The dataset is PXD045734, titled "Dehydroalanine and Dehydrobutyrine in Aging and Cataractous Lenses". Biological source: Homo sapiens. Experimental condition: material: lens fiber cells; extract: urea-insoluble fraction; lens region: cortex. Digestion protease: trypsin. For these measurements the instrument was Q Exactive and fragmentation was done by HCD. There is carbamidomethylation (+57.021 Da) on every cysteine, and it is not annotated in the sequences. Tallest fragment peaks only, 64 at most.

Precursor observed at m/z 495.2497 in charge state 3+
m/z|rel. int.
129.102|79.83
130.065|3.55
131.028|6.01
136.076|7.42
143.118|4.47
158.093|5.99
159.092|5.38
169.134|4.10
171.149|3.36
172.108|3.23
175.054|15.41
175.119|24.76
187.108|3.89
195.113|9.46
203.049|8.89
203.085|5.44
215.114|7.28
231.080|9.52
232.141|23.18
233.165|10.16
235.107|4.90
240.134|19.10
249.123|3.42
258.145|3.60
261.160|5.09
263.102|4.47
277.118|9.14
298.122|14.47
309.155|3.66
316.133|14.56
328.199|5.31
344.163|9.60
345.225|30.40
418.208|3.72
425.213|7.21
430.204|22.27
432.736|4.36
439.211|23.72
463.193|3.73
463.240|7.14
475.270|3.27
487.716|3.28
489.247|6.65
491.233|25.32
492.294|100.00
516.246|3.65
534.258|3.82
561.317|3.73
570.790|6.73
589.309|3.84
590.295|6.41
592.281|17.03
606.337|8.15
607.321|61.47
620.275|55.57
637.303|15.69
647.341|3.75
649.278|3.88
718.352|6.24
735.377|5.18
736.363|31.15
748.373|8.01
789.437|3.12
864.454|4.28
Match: no peptide assigned
Neutral mass: 1482.727 Da